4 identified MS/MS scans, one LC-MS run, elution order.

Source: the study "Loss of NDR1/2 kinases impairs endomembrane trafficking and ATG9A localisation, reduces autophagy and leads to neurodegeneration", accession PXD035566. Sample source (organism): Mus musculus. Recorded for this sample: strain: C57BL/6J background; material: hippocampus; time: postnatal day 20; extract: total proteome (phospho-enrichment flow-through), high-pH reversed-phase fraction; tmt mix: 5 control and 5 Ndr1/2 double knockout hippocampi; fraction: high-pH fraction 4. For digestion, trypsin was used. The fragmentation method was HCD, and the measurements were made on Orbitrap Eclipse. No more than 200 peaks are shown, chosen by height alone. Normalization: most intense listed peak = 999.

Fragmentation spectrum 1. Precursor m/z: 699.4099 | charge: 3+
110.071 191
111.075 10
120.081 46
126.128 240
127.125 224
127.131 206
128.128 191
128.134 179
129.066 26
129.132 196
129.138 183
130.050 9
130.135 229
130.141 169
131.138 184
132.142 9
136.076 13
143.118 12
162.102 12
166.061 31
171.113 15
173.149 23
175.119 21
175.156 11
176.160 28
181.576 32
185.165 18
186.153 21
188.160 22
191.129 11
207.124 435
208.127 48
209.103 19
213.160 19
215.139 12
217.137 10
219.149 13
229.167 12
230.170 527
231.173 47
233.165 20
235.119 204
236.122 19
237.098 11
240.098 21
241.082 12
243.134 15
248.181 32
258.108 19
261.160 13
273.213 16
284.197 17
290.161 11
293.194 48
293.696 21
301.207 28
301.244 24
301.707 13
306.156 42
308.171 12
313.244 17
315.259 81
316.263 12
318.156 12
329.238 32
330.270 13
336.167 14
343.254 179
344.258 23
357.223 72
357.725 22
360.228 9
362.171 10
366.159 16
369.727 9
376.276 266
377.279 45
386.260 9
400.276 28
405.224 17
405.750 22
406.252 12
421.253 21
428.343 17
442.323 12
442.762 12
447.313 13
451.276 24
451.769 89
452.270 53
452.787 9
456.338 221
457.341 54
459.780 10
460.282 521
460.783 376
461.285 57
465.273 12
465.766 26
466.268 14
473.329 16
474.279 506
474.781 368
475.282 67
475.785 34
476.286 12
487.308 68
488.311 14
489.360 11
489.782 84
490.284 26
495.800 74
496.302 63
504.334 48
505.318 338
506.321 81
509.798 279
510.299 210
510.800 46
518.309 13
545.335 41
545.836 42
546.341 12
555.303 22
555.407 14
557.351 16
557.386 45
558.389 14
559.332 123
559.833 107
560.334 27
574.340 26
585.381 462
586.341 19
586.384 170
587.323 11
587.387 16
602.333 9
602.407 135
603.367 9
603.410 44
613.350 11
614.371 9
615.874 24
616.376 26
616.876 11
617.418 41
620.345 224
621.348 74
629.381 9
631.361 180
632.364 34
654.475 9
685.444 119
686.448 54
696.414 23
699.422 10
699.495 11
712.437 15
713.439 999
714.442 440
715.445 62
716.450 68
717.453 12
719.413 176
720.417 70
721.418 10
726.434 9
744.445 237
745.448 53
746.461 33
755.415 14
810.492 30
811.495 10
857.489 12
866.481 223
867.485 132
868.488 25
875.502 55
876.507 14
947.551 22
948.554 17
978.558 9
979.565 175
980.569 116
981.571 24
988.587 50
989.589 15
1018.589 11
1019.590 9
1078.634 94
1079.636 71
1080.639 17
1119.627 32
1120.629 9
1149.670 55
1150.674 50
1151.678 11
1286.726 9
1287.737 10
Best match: [+229.1629]-ILEQPHAVLFVDEK[+229.1629]
How sure: firm
Modifications: a TMT 6/10/11-plex tag on the N-terminus and a TMT 6/10/11-plex tag on K14; Share of listed intensity explained: 76%
Ion assignments: imm. H at 110.071; imm. H iso1 at 111.075; imm. F at 120.081; reporter at 126.128; reporter at 127.125; reporter at 127.131; reporter at 128.128; reporter at 128.134; reporter at 129.132; reporter at 129.138; reporter at 130.135; reporter at 130.141; reporter at 131.138; reporter iso1 at 132.142; internal-AV-CO at 143.118; internal-AV at 171.113; internal-VL-CO at 185.165; internal-PH-CO at 207.124; internal-PH-CO iso1 at 208.127; internal-HA at 209.103; internal-VL at 213.160; internal-LE-CO at 215.139; intact tag at 230.170; intact tag iso1 at 231.173; internal-LF-CO at 233.165; internal-PH at 235.119; internal-PH iso1 at 236.122; internal-EQ-H2O at 240.098; internal-LE at 243.134; internal-EQ at 258.108; internal-LF at 261.160; internal-AVL at 284.197; internal-PHA at 306.156; internal-HAV at 308.171; a1 at 315.259; a1 iso1 at 316.263; b1 at 343.254; b1 iso1 at 344.258; internal-VLF at 360.228; internal-FVD at 362.171; y1 at 376.276; y1 iso1 at 377.279; internal-PHAV at 405.224; internal-HAVL at 421.253; a2 at 428.343; b2 at 456.338; b2 iso1 at 457.341; b6-H2O++ at 465.273; b6-NH3++ at 465.766; b6-NH3++ iso1 at 466.268; b6++ at 474.279; b6++ iso1 at 474.781; b6++ iso2 at 475.282; b6++ iso3 at 475.785; y2-H2O at 487.308; y2-H2O iso1 at 488.311; y2 at 505.318; y2 iso1 at 506.321; b7++ at 509.798; b7++ iso1 at 510.299; b7++ iso2 at 510.800; internal-PHAVL at 518.309; a3 at 557.386; a3 iso1 at 558.389; b8++ at 559.332; b8++ iso1 at 559.833; b8++ iso2 at 560.334; b3 at 585.381; b3 iso1 at 586.384; b3 iso2 at 587.387; y3-H2O at 602.333; b9++ at 615.874; b9++ iso1 at 616.376; b9++ iso2 at 616.876; y3 at 620.345; y3 iso1 at 621.348; a4 at 685.444; a4 iso1 at 686.448; b4-NH3 at 696.414; b4 at 713.439; b4 iso1 at 714.442; b4 iso2 at 715.445; y4 at 719.413; y4 iso1 at 720.417; y4 iso2 at 721.418; b5 at 810.492; b5 iso1 at 811.495; y5 at 866.481; y5 iso1 at 867.485; y5 iso2 at 868.488; b6 at 947.551; b6 iso1 at 948.554; y6 at 979.565; y6 iso1 at 980.569; y6 iso2 at 981.571; b7 at 1018.589; b7 iso1 at 1019.590; y7 at 1078.634; y7 iso1 at 1079.636; y7 iso2 at 1080.639; y8 at 1149.670; y8 iso1 at 1150.674; y8 iso2 at 1151.678; y9 at 1286.726; y9 iso1 at 1287.737

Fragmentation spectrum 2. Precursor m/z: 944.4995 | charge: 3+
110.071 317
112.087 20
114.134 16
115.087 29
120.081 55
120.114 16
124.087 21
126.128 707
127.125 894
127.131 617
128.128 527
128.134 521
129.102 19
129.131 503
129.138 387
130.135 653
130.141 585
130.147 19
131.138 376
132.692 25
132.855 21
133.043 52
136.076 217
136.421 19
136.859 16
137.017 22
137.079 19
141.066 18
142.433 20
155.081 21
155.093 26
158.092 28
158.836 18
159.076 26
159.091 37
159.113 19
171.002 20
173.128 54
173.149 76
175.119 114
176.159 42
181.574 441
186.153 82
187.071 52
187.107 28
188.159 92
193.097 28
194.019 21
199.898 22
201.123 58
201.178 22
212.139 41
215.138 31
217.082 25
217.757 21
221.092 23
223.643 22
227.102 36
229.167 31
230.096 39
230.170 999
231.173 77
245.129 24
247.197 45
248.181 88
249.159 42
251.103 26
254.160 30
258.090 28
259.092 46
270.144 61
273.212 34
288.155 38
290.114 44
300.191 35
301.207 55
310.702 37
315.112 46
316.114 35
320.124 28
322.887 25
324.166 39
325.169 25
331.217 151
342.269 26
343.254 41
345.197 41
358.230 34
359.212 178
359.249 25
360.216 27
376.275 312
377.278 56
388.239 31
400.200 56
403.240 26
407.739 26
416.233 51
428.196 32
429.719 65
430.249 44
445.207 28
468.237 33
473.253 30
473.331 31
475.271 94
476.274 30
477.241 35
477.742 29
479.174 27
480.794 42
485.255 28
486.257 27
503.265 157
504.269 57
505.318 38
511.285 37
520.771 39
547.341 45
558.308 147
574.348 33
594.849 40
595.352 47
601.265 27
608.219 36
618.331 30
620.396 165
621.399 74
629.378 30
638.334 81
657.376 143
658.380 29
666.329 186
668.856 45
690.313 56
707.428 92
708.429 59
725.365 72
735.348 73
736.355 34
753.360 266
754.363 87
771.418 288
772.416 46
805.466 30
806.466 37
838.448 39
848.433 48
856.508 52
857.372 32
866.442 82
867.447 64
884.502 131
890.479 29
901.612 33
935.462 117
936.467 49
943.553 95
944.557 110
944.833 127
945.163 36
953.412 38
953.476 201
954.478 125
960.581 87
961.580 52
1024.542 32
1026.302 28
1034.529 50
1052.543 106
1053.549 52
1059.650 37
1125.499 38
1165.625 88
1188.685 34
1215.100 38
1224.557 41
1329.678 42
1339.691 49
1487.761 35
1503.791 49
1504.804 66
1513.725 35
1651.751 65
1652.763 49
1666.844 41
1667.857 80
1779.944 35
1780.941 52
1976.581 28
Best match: [+229.1629]-EGSYSISVLYGEEEVPRSPFK[+229.1629]
How sure: firm
Modifications: a TMT 6/10/11-plex tag on the N-terminus and a TMT 6/10/11-plex tag on K21; Share of listed intensity explained: 66%
Ion assignments: imm. R-NH3 at 112.087; imm. F at 120.081; reporter at 126.128; reporter at 127.125; reporter at 127.131; reporter at 128.128; reporter at 128.134; reporter at 129.131; reporter at 129.138; reporter at 130.135; reporter at 130.141; reporter at 130.147; reporter at 131.138; imm. Y at 136.076; intact tag at 230.170; intact tag iso1 at 231.173; internal-SIS-H2O at 270.144; internal-SIS at 288.155; internal-ISV at 300.191; y3++ at 310.702; internal-GEE at 316.114; a1 at 331.217; b1 at 359.212; y1-NH3 at 359.249; b1 iso1 at 360.216; y1 at 376.275; y1 iso1 at 377.278; a2 at 388.239; b2 at 416.233; a3 at 475.271; a3 iso1 at 476.274; internal-YGEE at 479.174; y6++ at 480.794; b3-H2O at 485.255; b3 at 503.265; b3 iso1 at 504.269; y8++ at 594.849; y8++ iso1 at 595.352; y3 at 620.396; y3 iso1 at 621.399; a4 at 638.334; b4 at 666.329; y4 at 707.428; y4 iso1 at 708.429; a5 at 725.365; b5-H2O at 735.348; b5-H2O iso1 at 736.355; b5 at 753.360; b5 iso1 at 754.363; a6 at 838.448; b6-H2O at 848.433; b6 at 866.442; b6 iso1 at 867.447; y13++ at 890.479; b7-H2O at 935.462; b7-H2O iso1 at 936.467; b7 at 953.476; b7 iso1 at 954.478; y6 at 960.581; y6 iso1 at 961.580; b8-H2O at 1034.529; b8 at 1052.543; b8 iso1 at 1053.549; y7 at 1059.650; b9 at 1165.625; y8 at 1188.685; y11 at 1503.791; y11 iso1 at 1504.804; y13 at 1779.944; y13 iso1 at 1780.941

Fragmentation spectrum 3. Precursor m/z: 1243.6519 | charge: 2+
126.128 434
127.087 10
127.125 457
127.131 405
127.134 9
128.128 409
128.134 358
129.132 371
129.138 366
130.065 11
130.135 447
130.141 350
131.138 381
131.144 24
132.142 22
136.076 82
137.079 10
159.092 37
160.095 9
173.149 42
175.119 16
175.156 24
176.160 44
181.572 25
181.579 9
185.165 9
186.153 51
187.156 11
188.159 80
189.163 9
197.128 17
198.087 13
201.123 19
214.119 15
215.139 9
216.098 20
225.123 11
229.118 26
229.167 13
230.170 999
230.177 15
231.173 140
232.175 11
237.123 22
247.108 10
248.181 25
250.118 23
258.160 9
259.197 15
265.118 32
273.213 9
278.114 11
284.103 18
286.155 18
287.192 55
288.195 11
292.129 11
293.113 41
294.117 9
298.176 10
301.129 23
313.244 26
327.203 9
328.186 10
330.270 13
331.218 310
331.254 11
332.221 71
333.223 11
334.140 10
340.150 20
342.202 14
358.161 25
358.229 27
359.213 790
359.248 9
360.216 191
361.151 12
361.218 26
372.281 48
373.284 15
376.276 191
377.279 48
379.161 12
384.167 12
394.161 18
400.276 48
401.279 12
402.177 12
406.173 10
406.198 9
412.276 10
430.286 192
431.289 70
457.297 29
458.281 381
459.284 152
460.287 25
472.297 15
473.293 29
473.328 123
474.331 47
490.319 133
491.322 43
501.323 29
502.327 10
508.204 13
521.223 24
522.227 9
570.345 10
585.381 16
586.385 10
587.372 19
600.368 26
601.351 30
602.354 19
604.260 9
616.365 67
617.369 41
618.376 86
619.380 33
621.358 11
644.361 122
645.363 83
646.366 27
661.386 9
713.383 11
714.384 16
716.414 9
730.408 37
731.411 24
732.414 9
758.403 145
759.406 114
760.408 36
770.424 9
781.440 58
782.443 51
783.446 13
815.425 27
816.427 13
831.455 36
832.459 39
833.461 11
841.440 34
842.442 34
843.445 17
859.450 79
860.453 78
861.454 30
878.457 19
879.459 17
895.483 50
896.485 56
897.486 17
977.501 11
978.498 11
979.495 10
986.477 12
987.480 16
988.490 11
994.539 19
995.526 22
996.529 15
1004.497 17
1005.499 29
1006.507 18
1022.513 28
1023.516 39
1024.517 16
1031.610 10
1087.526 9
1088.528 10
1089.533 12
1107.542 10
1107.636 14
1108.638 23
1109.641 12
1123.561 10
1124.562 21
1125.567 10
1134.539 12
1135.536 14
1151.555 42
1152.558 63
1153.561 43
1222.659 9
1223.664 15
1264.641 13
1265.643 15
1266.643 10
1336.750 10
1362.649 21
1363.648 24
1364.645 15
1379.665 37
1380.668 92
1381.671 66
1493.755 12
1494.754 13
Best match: [+229.1629]-EVWNTYELDLVNYQNK[+229.1629]
How sure: firm
Modifications: a TMT 6/10/11-plex tag on the N-terminus and a TMT 6/10/11-plex tag on K16; Share of listed intensity explained: 84%
Ion assignments: reporter at 126.128; reporter at 127.125; reporter at 127.131; reporter at 127.134; reporter at 128.128; reporter at 128.134; reporter at 129.132; reporter at 129.138; reporter at 130.135; reporter at 130.141; reporter at 131.138; reporter at 131.144; reporter iso1 at 132.142; imm. Y at 136.076; imm. Y iso1 at 137.079; imm. W at 159.092; imm. W iso1 at 160.095; internal-NT-H2O at 198.087; internal-LD-CO at 201.123; internal-VN at 214.119; internal-NT at 216.098; internal-LD at 229.118; intact tag at 230.170; intact tag iso1 at 231.173; intact tag iso2 at 232.175; internal-TY-CO at 237.123; internal-TY-H2O at 247.108; internal-NY-CO at 250.118; internal-VW-CO at 258.160; internal-TY at 265.118; internal-NY at 278.114; internal-VW at 286.155; internal-YQ at 292.129; internal-YE at 293.113; internal-YE iso1 at 294.117; internal-WN at 301.129; internal-LVN at 327.203; internal-DLV at 328.186; a1 at 331.218; a1 iso1 at 332.221; a1 iso2 at 333.223; internal-ELD-H2O at 340.150; internal-LDL at 342.202; internal-ELD at 358.161; b1 at 359.213; y1-NH3 at 359.248; b1 iso1 at 360.216; internal-NTY-H2O at 361.151; b1 iso2 at 361.218; y1 at 376.276; y1 iso1 at 377.279; internal-NTY at 379.161; internal-WNT-H2O at 384.167; internal-TYE at 394.161; internal-WNT at 402.177; internal-NYQ at 406.173; internal-YEL at 406.198; a2 at 430.286; a2 iso1 at 431.289; b2 at 458.281; b2 iso1 at 459.284; b2 iso2 at 460.287; y2-NH3 at 473.293; y2 at 490.319; y2 iso1 at 491.322; internal-NTYE at 508.204; internal-YELD at 521.223; internal-YELD iso1 at 522.227; y3-H2O at 600.368; y3-NH3 at 601.351; y3-NH3 iso1 at 602.354; a3 at 616.365; a3 iso1 at 617.369; y3 at 618.376; y3 iso1 at 619.380; b3 at 644.361; b3 iso1 at 645.363; b3 iso2 at 646.366; a4 at 730.408; a4 iso1 at 731.411; a4 iso2 at 732.414; b4 at 758.403; b4 iso1 at 759.406; b4 iso2 at 760.408; y4 at 781.440; y4 iso1 at 782.443; y4 iso2 at 783.446; a5 at 831.455; b5-H2O at 841.440; b5-H2O iso1 at 842.442; b5-H2O iso2 at 843.445; b5 at 859.450; b5 iso1 at 860.453; b5 iso2 at 861.454; y5-NH3 at 878.457; y5-NH3 iso1 at 879.459; y5 at 895.483; y5 iso1 at 896.485; y5 iso2 at 897.486; b6-H2O at 1004.497; b6 at 1022.513; y7 at 1107.636; a7 at 1123.561; b7-NH3 at 1134.539; b7-NH3 iso1 at 1135.536; b7 at 1151.555; y8 at 1222.659; b8 at 1264.641; b8 iso1 at 1265.643; b8 iso2 at 1266.643; b9-NH3 at 1362.649; b9-NH3 iso1 at 1363.648; b9-NH3 iso2 at 1364.645; b9 at 1379.665

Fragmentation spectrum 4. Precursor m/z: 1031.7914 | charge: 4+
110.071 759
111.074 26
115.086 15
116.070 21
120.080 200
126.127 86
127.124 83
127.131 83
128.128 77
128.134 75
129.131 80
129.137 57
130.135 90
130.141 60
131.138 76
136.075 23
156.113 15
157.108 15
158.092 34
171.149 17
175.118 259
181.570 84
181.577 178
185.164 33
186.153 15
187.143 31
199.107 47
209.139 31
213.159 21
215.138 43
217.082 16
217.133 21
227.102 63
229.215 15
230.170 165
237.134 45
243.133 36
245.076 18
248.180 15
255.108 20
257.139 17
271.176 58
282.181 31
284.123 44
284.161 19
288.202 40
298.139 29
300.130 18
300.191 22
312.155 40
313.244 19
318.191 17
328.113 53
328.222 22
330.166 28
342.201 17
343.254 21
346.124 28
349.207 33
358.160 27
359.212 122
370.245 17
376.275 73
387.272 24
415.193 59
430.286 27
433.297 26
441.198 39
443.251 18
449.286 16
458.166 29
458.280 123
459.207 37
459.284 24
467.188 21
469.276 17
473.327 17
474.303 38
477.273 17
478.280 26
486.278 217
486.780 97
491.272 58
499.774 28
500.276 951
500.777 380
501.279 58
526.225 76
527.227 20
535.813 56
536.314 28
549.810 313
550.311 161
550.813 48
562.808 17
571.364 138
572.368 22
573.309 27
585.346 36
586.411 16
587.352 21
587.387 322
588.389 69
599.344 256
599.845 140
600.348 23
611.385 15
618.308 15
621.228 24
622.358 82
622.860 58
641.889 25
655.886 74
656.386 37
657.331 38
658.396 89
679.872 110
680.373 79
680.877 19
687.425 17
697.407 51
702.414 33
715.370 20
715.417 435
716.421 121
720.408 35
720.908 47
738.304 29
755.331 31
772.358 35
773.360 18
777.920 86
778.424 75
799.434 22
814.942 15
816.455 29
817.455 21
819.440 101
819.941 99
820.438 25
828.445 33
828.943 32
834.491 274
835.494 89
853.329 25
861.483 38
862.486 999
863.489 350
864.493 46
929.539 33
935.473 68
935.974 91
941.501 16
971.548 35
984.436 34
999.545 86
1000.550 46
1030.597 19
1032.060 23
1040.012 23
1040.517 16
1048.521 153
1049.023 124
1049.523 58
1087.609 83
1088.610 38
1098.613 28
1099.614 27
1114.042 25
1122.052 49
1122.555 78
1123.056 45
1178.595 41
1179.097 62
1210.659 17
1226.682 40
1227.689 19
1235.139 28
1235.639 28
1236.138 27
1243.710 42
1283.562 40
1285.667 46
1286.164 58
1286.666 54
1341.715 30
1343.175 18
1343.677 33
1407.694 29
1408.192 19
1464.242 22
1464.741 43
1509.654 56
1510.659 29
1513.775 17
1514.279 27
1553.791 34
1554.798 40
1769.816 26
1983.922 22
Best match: [+229.1629]-EVLSGFHVVLEDTLLFPEGGGQPDDRGTINDISVLR
How sure: firm
Modifications: a TMT 6/10/11-plex tag on the N-terminus; Share of listed intensity explained: 85%
Ion assignments: imm. H at 110.071; imm. H iso1 at 111.074; imm. F at 120.080; reporter at 126.127; reporter at 127.124; reporter at 127.131; reporter at 128.128; reporter at 128.134; reporter at 129.131; reporter at 129.137; reporter at 130.135; reporter at 130.141; reporter at 131.138; y1-H2O at 157.108; y1-NH3 at 158.092; y1 at 175.118; internal-VL-CO at 185.164; internal-TL-CO at 187.143; internal-PE-CO at 199.107; internal-HV-CO at 209.139; internal-VL at 213.159; internal-TL at 215.138; internal-DT at 217.082; internal-PE at 227.102; intact tag at 230.170; internal-HV at 237.134; internal-LE at 243.133; internal-ED at 245.076; y2-NH3 at 271.176; internal-VLS-H2O at 282.181; internal-PEG at 284.123; y2 at 288.202; internal-GGGQ at 300.130; internal-VLS at 300.191; internal-DTL-H2O at 312.155; internal-PDD at 328.113; internal-TLL at 328.222; internal-DTL at 330.166; internal-VLE at 342.201; internal-EDT at 346.124; internal-LED at 358.160; b1 at 359.212; y3-NH3 at 370.245; y3 at 387.272; a2 at 430.286; internal-DTLL at 443.251; internal-HVVL at 449.286; b2 at 458.280; internal-LEDT at 459.207; b2 iso1 at 459.284; y4 at 474.303; b7-H2O++ at 491.272; b7++ at 500.276; b7++ iso1 at 500.777; b7++ iso2 at 501.279; internal-PEGGGQ at 526.225; internal-PEGGGQ iso1 at 527.227; b8++ at 549.810; b8++ iso1 at 550.311; b8++ iso2 at 550.813; b3 at 571.364; b3 iso1 at 572.368; y5 at 587.387; y5 iso1 at 588.389; b9++ at 599.344; b9++ iso1 at 599.845; b9++ iso2 at 600.348; y11++ at 622.358; y11++ iso1 at 622.860; b10++ at 655.886; b10++ iso1 at 656.386; b4 at 658.396; y12++ at 679.872; y12++ iso1 at 680.373; y12++ iso2 at 680.877; a5 at 687.425; b5-H2O at 697.407; y6 at 702.414; b5 at 715.417; b5 iso1 at 716.421; b11++ at 720.408; b11++ iso1 at 720.908; b12++ at 777.920; b12++ iso1 at 778.424; y7-NH3 at 799.434; y7 at 816.455; y7 iso1 at 817.455; b13-H2O++ at 819.440; b13-H2O++ iso1 at 819.941; b13-H2O++ iso2 at 820.438; b13++ at 828.445; b13++ iso1 at 828.943; a6 at 834.491; a6 iso1 at 835.494; b6 at 862.486; b6 iso1 at 863.489; b6 iso2 at 864.493; y8 at 929.539; y18++ at 935.473; y18++ iso1 at 935.974; a7 at 971.548; b7 at 999.545; b7 iso1 at 1000.550; y20-NH3++ at 1040.012; y20-NH3++ iso1 at 1040.517; y20++ at 1048.521; y20++ iso1 at 1049.023; y20++ iso2 at 1049.523; y10 at 1087.609; y10 iso1 at 1088.610; b8 at 1098.613; b8 iso1 at 1099.614; y21++ at 1122.052; y21++ iso1 at 1122.555; y21++ iso2 at 1123.056; y22++ at 1178.595; y22++ iso1 at 1179.097; y11-NH3 at 1226.682; y11-NH3 iso1 at 1227.689; y23++ at 1235.139; y23++ iso1 at 1235.639; y23++ iso2 at 1236.138; y11 at 1243.710; y24++ at 1285.667; y24++ iso1 at 1286.164; y24++ iso2 at 1286.666; y12-NH3 at 1341.715; y25++ at 1343.175; y25++ iso1 at 1343.677; y26++ at 1407.694; y26++ iso1 at 1408.192; y27++ at 1464.242; y27++ iso1 at 1464.741; y28++ at 1513.775; y28++ iso1 at 1514.279; y14-NH3 at 1553.791; y29-NH3++ at 1554.798